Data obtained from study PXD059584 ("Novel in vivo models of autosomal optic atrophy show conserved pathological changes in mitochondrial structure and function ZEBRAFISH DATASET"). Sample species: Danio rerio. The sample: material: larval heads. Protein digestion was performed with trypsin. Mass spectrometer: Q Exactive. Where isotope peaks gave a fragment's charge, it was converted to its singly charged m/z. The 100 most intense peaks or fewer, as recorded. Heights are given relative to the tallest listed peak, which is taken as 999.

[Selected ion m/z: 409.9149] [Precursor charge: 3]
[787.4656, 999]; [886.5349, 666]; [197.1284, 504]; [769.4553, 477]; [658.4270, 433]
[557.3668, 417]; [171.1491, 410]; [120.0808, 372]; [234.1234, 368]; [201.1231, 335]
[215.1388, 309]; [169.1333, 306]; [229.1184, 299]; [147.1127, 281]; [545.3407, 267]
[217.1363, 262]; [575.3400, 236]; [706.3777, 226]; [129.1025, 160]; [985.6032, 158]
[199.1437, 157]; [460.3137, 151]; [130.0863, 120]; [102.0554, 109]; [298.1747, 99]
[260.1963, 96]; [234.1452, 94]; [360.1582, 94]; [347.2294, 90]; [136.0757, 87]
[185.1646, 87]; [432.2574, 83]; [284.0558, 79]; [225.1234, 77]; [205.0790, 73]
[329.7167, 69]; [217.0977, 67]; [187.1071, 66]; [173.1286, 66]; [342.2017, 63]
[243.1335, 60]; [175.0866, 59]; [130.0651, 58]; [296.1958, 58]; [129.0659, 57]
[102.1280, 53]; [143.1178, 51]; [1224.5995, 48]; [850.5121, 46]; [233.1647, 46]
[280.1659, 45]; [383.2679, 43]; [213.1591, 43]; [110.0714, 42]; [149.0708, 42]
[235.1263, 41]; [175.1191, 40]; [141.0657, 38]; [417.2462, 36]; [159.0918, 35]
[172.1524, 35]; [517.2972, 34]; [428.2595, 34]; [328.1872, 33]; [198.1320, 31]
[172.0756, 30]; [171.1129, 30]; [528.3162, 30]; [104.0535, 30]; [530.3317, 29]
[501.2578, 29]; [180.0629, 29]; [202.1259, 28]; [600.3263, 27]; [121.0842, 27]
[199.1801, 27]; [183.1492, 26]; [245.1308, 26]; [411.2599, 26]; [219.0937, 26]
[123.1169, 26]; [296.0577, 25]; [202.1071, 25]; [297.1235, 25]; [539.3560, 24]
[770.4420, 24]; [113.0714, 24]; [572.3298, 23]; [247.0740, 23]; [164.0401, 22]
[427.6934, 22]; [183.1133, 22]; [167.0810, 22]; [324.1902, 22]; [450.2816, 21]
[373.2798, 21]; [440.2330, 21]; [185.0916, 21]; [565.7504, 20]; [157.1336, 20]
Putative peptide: ELVVEIIREK
ID confidence: 0.99
Mods: none
Elemental formula: C55H98N14O17
Explained intensity: 39%
Bond coverage: 7 of 9
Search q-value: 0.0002
Protein's organism: Danio rerio
Precursor neutral mass: 1226.723 Da
Order not shown by the fragments: E1-L2, R8-E9
Annotated peaks: y6 at 787.4656; y7 at 886.5349; y6-H2O at 769.4553; y5 at 658.4270; a2 at 215.1388; y1 at 147.1127; y4 at 545.3407; y1-H2O at 129.1025; y8 at 985.6032; y1-NH3 at 130.0863; a1 at 102.0554; y3 at 432.2574; b2-H2O at 225.1234; y5++ at 329.7167; b3 at 342.2017; b2 at 243.1335; VVE internal at 328.1872; y4-NH3 at 528.3162; y6-NH3 at 770.4420; b3-H2O at 324.1902